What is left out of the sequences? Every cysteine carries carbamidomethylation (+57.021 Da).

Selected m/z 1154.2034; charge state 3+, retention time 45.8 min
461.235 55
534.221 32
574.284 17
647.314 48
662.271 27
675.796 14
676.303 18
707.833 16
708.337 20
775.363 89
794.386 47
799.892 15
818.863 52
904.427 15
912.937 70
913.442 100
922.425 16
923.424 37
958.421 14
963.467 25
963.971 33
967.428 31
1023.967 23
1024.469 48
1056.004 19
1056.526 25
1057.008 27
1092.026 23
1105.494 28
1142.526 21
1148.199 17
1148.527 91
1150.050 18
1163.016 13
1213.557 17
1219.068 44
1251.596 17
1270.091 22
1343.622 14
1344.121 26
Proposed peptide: FDAAEQIFNENAGQTPEALYNLTEFWNEAK, almost certain, 99%
Elemental formula: C156H222N38O52
Backbone bonds with an ion: 15 of 29
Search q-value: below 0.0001
Measured neutral mass: 3459.588 Da
Order not shown by the fragments: F1-E5, N9-A12, G13-Q14, P16-E17, A18-L19, N21-L22, N27-K30
Assignments:
461.235 55 y4
534.221 32 b5
574.284 17 int(PEALY)
647.314 48 y5
662.271 27 b6
675.796 14 unassigned
676.303 18 unassigned
707.833 16 y11^2
708.337 20 y11^2 13C
775.363 89 b7
794.386 47 y6
799.892 15 y13^2
818.863 52 unassigned
904.427 15 b8-H2O
912.937 70 y15^2
913.442 100 y15^2 13C
922.425 16 b8
923.424 37 y7
958.421 14 unassigned
963.467 25 y16^2
963.971 33 y16^2 13C
967.428 31 unassigned
1023.967 23 unassigned
1024.469 48 y8
1056.004 19 y18^2
1056.526 25 unassigned
1057.008 27 unassigned
1092.026 23 unassigned
1105.494 28 unassigned
1142.526 21 unassigned
1148.199 17 parent-H2O^3
1148.527 91 unassigned
1150.050 18 unassigned
1163.016 13 unassigned
1213.557 17 unassigned
1219.068 44 unassigned
1251.596 17 y10
1270.091 22 y22^2
1343.622 14 y23^2
1344.121 26 y23^2 13C

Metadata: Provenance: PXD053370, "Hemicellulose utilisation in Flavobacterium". Sample origin: Flavobacterium sp. F52. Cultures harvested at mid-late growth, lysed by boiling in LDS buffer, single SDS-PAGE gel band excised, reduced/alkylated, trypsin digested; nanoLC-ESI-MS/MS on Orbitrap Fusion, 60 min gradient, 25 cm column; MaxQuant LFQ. Sample details: strain: DSM2064 (UW101); material: whole cells; medium: minimal A medium with glucose. Enzyme: trypsin. Note that the instrument was Orbitrap Fusion.